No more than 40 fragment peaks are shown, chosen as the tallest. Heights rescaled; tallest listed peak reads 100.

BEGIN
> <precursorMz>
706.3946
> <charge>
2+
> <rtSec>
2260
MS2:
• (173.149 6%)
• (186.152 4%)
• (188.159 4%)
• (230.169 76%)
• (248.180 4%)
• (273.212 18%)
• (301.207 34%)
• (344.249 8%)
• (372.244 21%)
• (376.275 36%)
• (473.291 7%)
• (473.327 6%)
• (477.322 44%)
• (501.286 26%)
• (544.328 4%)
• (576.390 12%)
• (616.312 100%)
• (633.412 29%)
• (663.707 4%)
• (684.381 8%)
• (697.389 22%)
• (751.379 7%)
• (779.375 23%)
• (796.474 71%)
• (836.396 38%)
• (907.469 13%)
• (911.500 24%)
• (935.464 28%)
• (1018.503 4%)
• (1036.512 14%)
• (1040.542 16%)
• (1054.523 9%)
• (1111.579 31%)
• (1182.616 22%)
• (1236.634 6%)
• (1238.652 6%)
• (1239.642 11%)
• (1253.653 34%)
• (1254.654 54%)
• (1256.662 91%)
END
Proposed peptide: (tmt)-AAEDYGVTK(tmt) (0.99)
Elemental formula: C57[13C]8H104N12[15N]2O20 | Monoisotopic mass: 1410.7760 Da | Precursor mass error: -1.0 ppm | Bonds covered: 8 of 8
Peak labels: 376.275 [y1], 477.322 [y2], 576.390 [y3], 633.412 [y4], 796.474 [y5], 911.500 [y6], 1040.542 [y7], 1111.579 [y8], 301.207 [b1], 372.244 [b2], 501.286 [b3], 616.312 [b4], 779.375 [b5], 836.396 [b6], 935.464 [b7], 1036.512 [b8], 1018.503 [b8-H2O], 273.212 [a1], 344.249 [a2], 473.291 [a3], 751.379 [a5], 907.469 [a7], 697.389 [parent-H2O 2+], 230.169 [intact tag]

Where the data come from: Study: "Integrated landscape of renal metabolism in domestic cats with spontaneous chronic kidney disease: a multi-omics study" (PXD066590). The sample derives from Felis catus. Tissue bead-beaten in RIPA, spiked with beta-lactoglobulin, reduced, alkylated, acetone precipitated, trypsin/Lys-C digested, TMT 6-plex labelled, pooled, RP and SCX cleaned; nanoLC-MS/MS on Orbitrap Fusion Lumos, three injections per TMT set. The sample: material: kidney cortex. Proteins were cut into peptides with trypsin. Data acquired on Orbitrap Fusion Lumos.